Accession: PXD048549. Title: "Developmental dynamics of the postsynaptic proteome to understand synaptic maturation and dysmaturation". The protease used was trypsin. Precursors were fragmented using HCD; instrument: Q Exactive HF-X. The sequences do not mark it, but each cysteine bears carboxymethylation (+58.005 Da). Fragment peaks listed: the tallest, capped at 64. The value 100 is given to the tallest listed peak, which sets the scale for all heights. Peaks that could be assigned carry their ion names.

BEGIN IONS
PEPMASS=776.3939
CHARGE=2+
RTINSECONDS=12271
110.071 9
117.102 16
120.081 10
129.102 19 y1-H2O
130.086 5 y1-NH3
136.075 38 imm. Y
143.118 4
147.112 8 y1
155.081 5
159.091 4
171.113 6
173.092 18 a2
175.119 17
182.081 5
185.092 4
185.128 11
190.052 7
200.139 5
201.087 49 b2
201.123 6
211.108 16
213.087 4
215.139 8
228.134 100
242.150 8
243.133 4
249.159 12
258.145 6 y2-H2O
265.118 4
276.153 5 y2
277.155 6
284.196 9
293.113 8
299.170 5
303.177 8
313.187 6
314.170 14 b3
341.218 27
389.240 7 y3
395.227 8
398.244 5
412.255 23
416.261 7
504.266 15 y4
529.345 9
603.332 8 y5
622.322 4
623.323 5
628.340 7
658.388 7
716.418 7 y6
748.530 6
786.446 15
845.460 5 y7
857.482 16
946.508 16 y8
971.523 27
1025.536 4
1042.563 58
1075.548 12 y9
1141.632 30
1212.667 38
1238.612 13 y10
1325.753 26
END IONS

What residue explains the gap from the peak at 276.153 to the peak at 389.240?
A gap of 113.087 fits leucine or isoleucine (L/I), residue mass 113.084.

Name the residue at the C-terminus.
K, lysine.

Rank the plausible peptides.
AEIYETELVDIEK, almost certain, 99%

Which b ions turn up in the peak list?
b2 and b3.

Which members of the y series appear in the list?
y1, y2, y3, y4, y5, y6, y7, y8, y9 and y10.

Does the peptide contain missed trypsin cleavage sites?
None.